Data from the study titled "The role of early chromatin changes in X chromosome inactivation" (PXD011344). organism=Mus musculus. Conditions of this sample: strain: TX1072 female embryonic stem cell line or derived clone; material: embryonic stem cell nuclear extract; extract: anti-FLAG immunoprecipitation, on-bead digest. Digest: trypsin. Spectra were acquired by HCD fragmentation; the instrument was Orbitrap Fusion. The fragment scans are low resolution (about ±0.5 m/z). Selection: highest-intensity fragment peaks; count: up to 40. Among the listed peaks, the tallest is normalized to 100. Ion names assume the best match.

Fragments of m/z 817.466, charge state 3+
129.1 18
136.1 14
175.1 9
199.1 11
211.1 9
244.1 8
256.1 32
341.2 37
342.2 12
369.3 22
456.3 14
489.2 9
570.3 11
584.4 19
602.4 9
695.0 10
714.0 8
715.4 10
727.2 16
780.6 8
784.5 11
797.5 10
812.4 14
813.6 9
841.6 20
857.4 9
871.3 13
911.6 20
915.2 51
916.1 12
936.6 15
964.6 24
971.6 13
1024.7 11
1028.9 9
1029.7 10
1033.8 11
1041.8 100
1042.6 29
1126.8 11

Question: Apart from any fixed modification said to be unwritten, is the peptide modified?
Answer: No, nothing to report.

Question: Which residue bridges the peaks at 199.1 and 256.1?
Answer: The gap is 57.0, which matches glycine (G), residue mass 57.0.

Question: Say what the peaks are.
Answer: 175.1 is y1 +R | 456.3 is y4 +PSP | 584.4 is y5 +K | 812.4 is y7 +LD | 911.6 is y8 +V | 1024.7 is y9 +I | 797.5 is y14^2 | 871.3 is y15^2 +F | 936.6 is y16^2 +M | 1041.8 is y18^2 +PL | 695.0 is y18^3 | 1126.8 is y20^2 +GI | 199.1 is b2 +TP | 256.1 is b3 +G | 369.3 is b4 +I | 857.4 is b8 | 714.0 is b13^2 | 341.2 is y3-18 or a4

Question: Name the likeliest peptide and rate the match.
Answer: {"TPGIPLMFIIQNTIVLDKPSPR": "99%"}

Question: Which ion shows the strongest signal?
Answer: The signal at m/z 1041.8 is annotated y18^2: the last 18 residues (PLMFIIQNTIVLDKPSPR), charge 2+.

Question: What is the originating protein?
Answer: rRNA-processing protein UTP23 homolog (Utp23, Q9CX11), residues 132 to 153.

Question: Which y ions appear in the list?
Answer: y1, y4, y5, y7, y8, y9, y14, y15, y16, y18 and y20.